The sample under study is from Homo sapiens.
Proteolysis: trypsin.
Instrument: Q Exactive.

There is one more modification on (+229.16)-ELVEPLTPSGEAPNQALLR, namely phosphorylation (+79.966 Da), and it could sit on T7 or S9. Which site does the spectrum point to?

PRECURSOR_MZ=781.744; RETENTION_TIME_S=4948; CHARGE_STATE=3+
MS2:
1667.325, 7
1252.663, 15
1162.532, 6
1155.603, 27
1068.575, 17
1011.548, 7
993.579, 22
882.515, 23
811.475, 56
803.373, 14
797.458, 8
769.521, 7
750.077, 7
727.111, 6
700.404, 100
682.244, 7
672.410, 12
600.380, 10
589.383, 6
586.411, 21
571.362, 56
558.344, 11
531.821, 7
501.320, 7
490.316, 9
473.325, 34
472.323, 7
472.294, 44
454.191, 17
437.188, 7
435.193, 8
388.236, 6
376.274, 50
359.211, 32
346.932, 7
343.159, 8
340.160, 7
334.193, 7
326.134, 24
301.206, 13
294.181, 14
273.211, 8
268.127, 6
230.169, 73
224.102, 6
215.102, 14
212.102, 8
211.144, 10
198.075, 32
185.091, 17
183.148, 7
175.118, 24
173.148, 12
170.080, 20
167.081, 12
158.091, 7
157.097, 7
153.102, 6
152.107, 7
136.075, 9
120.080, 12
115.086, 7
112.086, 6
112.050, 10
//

The observation of y11 at 1155.603 and y12 at 1252.663 is consistent with T7 and inconsistent with S9. The modification is on T7: (+229.16)-ELVEPLT(+79.97)PSGEAPNQALLR.

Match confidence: 0.99
Peak assignments:
175.118: y1
472.323: y4
600.380: y5
811.475: y7
882.515: y8
1011.548: y9
1068.575: y10
1155.603: y11
1252.663: y12
359.211: b1
472.294: b2
571.362: b3
700.404: b4
797.458: b5
158.091: y1-17
993.579: b7-98
672.410: a4
157.097: int(PS-28)
167.081: int(PS-18)
183.148: int(PL-28)
185.091: int(PS)
211.144: int(PL)
212.102: int(PN)
340.160: int(PNQ)
112.086: imm(R-17)
230.169: tag ion